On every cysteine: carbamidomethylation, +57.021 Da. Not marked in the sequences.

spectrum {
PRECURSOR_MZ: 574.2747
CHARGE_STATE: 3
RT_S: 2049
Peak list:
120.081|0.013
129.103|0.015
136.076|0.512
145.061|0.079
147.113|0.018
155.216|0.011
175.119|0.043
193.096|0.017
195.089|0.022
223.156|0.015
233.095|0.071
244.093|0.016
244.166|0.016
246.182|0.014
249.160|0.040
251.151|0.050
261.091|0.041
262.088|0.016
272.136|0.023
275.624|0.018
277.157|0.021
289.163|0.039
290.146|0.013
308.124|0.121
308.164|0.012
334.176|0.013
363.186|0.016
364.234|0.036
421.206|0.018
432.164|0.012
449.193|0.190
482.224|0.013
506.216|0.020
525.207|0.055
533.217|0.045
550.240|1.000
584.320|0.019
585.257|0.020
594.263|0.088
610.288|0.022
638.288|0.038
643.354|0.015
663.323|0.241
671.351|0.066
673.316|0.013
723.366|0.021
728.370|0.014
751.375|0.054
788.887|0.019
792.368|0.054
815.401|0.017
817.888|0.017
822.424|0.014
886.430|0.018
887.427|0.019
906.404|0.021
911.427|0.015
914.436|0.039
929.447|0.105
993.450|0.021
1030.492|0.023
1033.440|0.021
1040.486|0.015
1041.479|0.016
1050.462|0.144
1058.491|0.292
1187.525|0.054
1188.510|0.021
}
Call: SGYLLHGSNEITCNR [0.99]
Modifications: only the fixed ones | Molecular formula: C71H113N23O25S | Theoretical neutral mass: 1719.7999 Da | Matched intensity: 84% | Bonds covered: 13 of 14 | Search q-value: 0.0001 | Protein match: Coagulation factor XIII B chain (F13B, P05160) | Organism: Homo sapiens | Order taken from the database: S1-G2
Fragment matches: 175.119 [y1], 289.163 [y2], 449.193 [y3], 550.240 [y4], 275.624 [y4(2+)], 663.323 [y5], 792.368 [y6], 906.404 [y7], 993.450 [y8], 1050.462 [y9], 1187.525 [y10], 594.263 [y10(2+)], 788.887 [y13(2+)], 145.061 [b2], 308.124 [b3], 421.206 [b4], 671.351 [b6], 728.370 [b7], 815.401 [b8], 929.447 [b9], 1058.491 [b10], 272.136 [y2-NH3], 432.164 [y3-NH3], 533.217 [y4-NH3], 1033.440 [y9-NH3], 585.257 [y10-H2O(2+)], 911.427 [b9-H2O], 1040.486 [b10-H2O], 643.354 [a6], 1030.492 [a10], 195.089 [int(HG)], 223.156 [int(LH-CO)], 244.093 [int(NE)], 249.160 [int(YL-CO)], 251.151 [int(LH)], 277.157 [int(YL)], 334.176 [int(GYL)], 364.234 [int(LLH)], 136.076 [Y immonium]

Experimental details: Material from Homo sapiens was analysed. Conditions of this sample: material: depleted plasma; time: baseline; treatment: none (pre-treatment); clinical group: axial spondyloarthritis, responder. Proteins were cut into peptides with trypsin. These spectra were measured on Q Exactive HF.